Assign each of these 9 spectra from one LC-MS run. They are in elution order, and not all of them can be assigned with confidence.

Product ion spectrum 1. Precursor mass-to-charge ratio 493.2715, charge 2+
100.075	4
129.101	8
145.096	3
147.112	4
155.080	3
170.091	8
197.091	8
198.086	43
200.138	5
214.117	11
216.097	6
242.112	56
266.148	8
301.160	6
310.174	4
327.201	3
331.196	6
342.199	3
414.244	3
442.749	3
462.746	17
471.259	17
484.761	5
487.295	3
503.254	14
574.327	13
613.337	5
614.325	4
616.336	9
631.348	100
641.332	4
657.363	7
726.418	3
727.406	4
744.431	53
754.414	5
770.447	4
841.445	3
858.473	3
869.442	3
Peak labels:
| m/z | ion |
|---|---|
| 147.112 | y1 +K |
| 331.196 | y3 +PS |
| 487.295 | y4 +R |
| 574.327 | y5 +S |
| 631.348 | y6 +G |
| 744.431 | y7 +I |
| 858.473 | y8 +N |
| 242.112 | b2 +[+26.0157]-TN |
| 129.101 | y1-H2O |
| 613.337 | y6-H2O |
| 614.325 | y6-NH3 |
| 726.418 | y7-H2O |
| 727.406 | y7-NH3 |
| 841.445 | y8-NH3 |
| 100.075 | a1 |
| 214.117 | a2 |
| 327.201 | a3 |
| 484.761 | prec-NH3^2+ |
| 301.160 | internal GSR |
| 414.244 | internal IGSR |
Best candidate: [+26.0157]-TNIGSRPSK
Posterior probability: 80%

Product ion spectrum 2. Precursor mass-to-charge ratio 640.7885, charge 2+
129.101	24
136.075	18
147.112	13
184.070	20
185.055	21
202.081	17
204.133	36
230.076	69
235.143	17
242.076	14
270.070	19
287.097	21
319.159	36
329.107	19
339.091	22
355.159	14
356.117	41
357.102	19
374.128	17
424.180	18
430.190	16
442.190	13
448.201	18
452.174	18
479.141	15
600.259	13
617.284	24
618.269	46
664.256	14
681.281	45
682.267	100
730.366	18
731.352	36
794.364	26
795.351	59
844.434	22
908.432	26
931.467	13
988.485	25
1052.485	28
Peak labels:
| m/z | ion |
|---|---|
| 147.112 | y1 +K |
| 204.133 | y2 +G |
| 681.281 | y6 |
| 794.364 | y7 +I |
| 230.076 | b2 +NN[+0.9840] |
| 287.097 | b3 +G |
| 374.128 | b4 +S |
| 129.101 | y1-H2O |
| 430.190 | y4-NH3 |
| 617.284 | y6-CH4SO |
| 664.256 | y6-NH3 |
| 730.366 | y7-CH4SO |
| 270.070 | b3-NH3 |
| 356.117 | b4-H2O |
| 357.102 | b4-NH3 |
| 202.081 | a2 |
Best candidate: NN[+0.9840]GSLISM[+15.9949]ENGK
Posterior probability: 75%
Close rivals: NNGSLISM[+15.9949]EN[+0.9840]GK - 15%; N[+0.9840]NGSLISM[+15.9949]ENGK - 5%
Protein: Large ribosomal subunit assembly factor BipA (bipA, A5FA32)
Location: 480-491

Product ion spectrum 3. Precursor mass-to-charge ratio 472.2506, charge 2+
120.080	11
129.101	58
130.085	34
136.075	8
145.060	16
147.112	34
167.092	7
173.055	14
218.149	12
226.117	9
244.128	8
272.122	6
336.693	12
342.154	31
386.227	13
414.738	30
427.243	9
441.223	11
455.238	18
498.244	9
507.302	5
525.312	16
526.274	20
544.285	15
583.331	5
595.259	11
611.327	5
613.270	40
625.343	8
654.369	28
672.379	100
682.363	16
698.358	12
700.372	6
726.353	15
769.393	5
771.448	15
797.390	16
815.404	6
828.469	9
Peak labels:
| m/z | ion |
|---|---|
| 147.112 | y1 +K |
| 218.149 | y2 +A |
| 525.312 | y4 +H[+57.0215]I |
| 672.379 | y5 +F |
| 336.693 | y5^2+ |
| 771.448 | y6 +V |
| 386.227 | y6^2+ |
| 828.469 | y7 +G |
| 414.738 | y7^2+ |
| 173.055 | b2 +DG |
| 272.122 | b3 +V |
| 613.270 | b5 +FH[+57.0215] |
| 726.353 | b6 +I |
| 797.390 | b7 +A |
| 129.101 | y1-H2O |
| 130.085 | y1-NH3 |
| 507.302 | y4-H2O |
| 595.259 | b5-H2O |
| 145.060 | a2 |
| 244.128 | a3 |
| 698.358 | a6 |
| 769.393 | a7 |
| 342.154 | internal FH[+57.0215] |
| 441.223 | internal VFH[+57.0215] |
| 455.238 | internal FH[+57.0215]I |
| 498.244 | internal GVFH[+57.0215] |
| 526.274 | internal FH[+57.0215]IA |
| 120.080 | imm(F) |
Best candidate: DGVFH[+57.0215]IAK
Posterior probability: 90%
Calculated monoisotopic mass: 942.4923 Da
Error: -6.0 ppm
Explained intensity: 83%
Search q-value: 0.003
Protein: Triosephosphate isomerase (tpiA, A5FE44)
Location: 149-156

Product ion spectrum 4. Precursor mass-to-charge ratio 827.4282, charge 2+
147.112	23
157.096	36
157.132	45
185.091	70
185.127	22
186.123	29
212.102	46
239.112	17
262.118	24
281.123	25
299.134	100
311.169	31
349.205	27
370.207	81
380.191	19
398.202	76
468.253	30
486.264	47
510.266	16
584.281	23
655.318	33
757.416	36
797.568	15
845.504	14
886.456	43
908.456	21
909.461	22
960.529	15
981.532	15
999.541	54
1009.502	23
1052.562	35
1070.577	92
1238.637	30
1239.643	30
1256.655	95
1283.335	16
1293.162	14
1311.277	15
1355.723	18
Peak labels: no ion series assigned
Best candidate: unidentified

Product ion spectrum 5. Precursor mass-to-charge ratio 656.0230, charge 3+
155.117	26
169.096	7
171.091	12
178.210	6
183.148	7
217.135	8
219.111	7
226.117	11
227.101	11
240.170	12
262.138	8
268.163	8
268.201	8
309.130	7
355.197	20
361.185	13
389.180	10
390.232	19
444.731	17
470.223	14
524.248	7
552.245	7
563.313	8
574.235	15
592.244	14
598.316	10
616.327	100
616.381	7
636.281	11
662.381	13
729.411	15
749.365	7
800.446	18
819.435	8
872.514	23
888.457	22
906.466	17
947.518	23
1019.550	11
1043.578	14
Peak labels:
| m/z | ion |
|---|---|
| 262.138 | y2 +DK |
| 390.232 | y3 +K |
| 616.327 | y5 +PE |
| 729.411 | y6 +I |
| 800.446 | y7 +A |
| 947.518 | y8 +F |
| 155.117 | b1 +[+26.0157]-K |
| 268.201 | b2 +I |
| 819.435 | b7 |
| 906.466 | b8 +S |
| 1019.550 | b9 +L |
| 598.316 | y5-H2O |
| 1043.578 | y9-NH3 |
| 888.457 | b8-H2O |
| 444.731 | b8-H2O^2+ |
| 169.096 | internal PA |
| 219.111 | internal FA |
| 226.117 | internal PAG |
| 227.101 | internal PE |
| 355.197 | internal PEK |
| 389.180 | internal PAGY |
| 470.223 | internal PEKD |
| 552.245 | internal PAGYY |
Best candidate: [+26.0157]-KIPAGYYSLFAIPEKDK
Posterior probability: 90%
Calculated monoisotopic mass: 1965.0612 Da
Error: -7.1 ppm
Explained intensity: 70%
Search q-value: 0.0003
Protein: DUF2911 domain-containing protein (Fjoh_4199, A5FC63)
Location: 102-118

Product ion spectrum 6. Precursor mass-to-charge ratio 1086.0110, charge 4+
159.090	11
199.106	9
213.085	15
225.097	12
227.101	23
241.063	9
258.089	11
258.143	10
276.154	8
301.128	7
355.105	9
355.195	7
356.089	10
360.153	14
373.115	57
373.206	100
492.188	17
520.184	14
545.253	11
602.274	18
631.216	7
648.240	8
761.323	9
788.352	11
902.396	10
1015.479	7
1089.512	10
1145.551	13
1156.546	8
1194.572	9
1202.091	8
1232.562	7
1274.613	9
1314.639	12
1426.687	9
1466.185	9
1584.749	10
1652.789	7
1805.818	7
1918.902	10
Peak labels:
| m/z | ion |
|---|---|
| 276.154 | y2 +EK |
| 373.206 | y3 +P |
| 545.253 | y5 +GD |
| 602.274 | y6 +G |
| 788.352 | y7 +W |
| 902.396 | y8 +N |
| 1015.479 | y9 +I |
| 1145.551 | y19^2+ |
| 1202.091 | y20^2+ +I |
| 258.089 | b2 +C[+57.0215]P |
| 373.115 | b3 +D |
| 520.184 | b4 +F |
| 648.240 | b6 +AG |
| 761.323 | b7 +I |
| 258.143 | y2-H2O |
| 355.195 | y3-H2O |
| 355.105 | b3-H2O |
| 492.188 | a4 |
| 199.106 | internal PE-CO |
| 213.085 | internal PD |
| 225.097 | internal HS |
| 227.101 | internal PE |
| 301.128 | internal YH |
| 360.153 | internal PDF |
| 159.090 | imm(W) |
Best candidate: C[+57.0215]PDFAGILYHSLDSHSHIIWYRPETISEINWGGDPEK picked at isotope +1
Posterior probability: 90%
Calculated monoisotopic mass: 4339.0433 Da
Explained intensity: 76%
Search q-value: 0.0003
Protein: histidine kinase (Fjoh_3936, A5FCX0)
Location: 413-449

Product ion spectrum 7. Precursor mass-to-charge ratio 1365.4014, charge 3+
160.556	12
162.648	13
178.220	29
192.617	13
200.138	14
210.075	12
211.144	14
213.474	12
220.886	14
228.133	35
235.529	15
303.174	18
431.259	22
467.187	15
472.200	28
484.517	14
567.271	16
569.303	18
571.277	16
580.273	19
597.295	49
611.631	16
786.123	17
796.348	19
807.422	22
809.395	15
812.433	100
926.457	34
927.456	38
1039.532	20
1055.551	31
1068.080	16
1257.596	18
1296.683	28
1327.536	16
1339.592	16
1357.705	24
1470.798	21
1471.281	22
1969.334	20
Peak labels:
| m/z | ion |
|---|---|
| 303.174 | y2 +QR |
| 812.433 | y7 |
| 927.456 | y8 +D |
| 1055.551 | y9 +K |
| 1296.683 | y11 +QI |
| 1470.798 | y27^2+ |
| 228.133 | b2 +NL |
| 472.200 | b4 +ED |
| 571.277 | b5 +V |
| 926.457 | b8 +QNL |
| 1039.532 | b9 +L |
| 796.348 | b7-NH3 |
| 200.138 | a2 |
| 211.144 | internal IP |
| 597.295 | internal PSGNQI |
Best candidate: NLEDVQNLLIPIPSGNQIPLSQLAEVQIKDGPNQIQR picked at isotope +2
Posterior probability: 80%

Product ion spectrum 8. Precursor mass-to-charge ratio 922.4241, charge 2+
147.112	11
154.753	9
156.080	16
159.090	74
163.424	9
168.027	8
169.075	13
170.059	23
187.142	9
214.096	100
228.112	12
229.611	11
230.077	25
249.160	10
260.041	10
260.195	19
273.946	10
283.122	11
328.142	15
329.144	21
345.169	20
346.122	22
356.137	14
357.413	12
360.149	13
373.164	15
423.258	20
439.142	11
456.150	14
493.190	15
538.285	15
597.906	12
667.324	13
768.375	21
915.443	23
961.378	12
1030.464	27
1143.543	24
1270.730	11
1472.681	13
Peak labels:
| m/z | ion |
|---|---|
| 147.112 | y1 +K |
| 260.195 | y2 +L |
| 423.258 | y3 +Y |
| 538.285 | y4 +D |
| 667.324 | y5 +E |
| 768.375 | y6 +T |
| 915.443 | y7 +F |
| 1030.464 | y8 +D |
| 1143.543 | y9 +I |
| 373.164 | b2 +WW |
| 345.169 | a2 |
| 329.144 | internal NN[+0.9840]V |
| 346.122 | internal TED |
| 493.190 | internal DFTE |
| 159.090 | imm(W) |
Best candidate: WWNN[+0.9840]VIDFTEDYLK
Posterior probability: 45%
Close rivals: WWN[+0.9840]NVIDFTEDYLK - 45%
Protein: Malate synthase (Fjoh_1738, A5FJ45)
Location: 233-246

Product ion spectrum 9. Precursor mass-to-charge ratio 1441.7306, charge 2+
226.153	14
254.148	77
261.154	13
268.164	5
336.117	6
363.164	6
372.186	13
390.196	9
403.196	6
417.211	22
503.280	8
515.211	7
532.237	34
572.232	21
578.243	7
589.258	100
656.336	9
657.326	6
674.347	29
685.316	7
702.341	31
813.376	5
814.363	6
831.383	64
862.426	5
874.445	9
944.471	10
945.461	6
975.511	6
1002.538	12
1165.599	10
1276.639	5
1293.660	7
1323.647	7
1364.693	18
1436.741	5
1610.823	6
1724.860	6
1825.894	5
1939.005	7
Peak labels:
| m/z | ion |
|---|---|
| 261.154 | y2 +NK |
| 390.196 | y3 +E |
| 503.280 | y4 +I |
| 874.445 | y7 +EEL |
| 1002.538 | y8 +K |
| 1165.599 | y9 +Y |
| 1293.660 | y10 +Q |
| 1364.693 | y11 +A |
| 1610.823 | y13 +FV |
| 1724.860 | y14 +N |
| 1939.005 | y16 +IT |
| 254.148 | b2 +[+26.0157]-IN |
| 417.211 | b3 +Y |
| 532.237 | b4 +D |
| 589.258 | b5 +G |
| 702.341 | b6 +I |
| 831.383 | b7 +E |
| 944.471 | b8 +I |
| 372.186 | y3-H2O |
| 1276.639 | y10-NH3 |
| 515.211 | b4-NH3 |
| 572.232 | b5-NH3 |
| 685.316 | b6-NH3 |
| 813.376 | b7-H2O |
| 814.363 | b7-NH3 |
| 226.153 | a2 |
| 674.347 | a6 |
| 336.117 | internal YDG |
| 363.164 | internal TNF |
Best candidate: [+26.0157]-INYDGIEIITNFVAQYKEELIENK
Posterior probability: 90%
Calculated monoisotopic mass: 2881.4749 Da
Error: -9.8 ppm
Explained intensity: 89%
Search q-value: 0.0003
Protein: Peptidase family M14-like protein (Fjoh_2804, A5FG45)
Location: 301-324

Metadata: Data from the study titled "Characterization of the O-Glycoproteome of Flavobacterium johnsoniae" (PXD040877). The sample material stems from Flavobacterium johnsoniae UW101. Cleavage enzyme: trypsin. These spectra were measured on Orbitrap Fusion Lumos.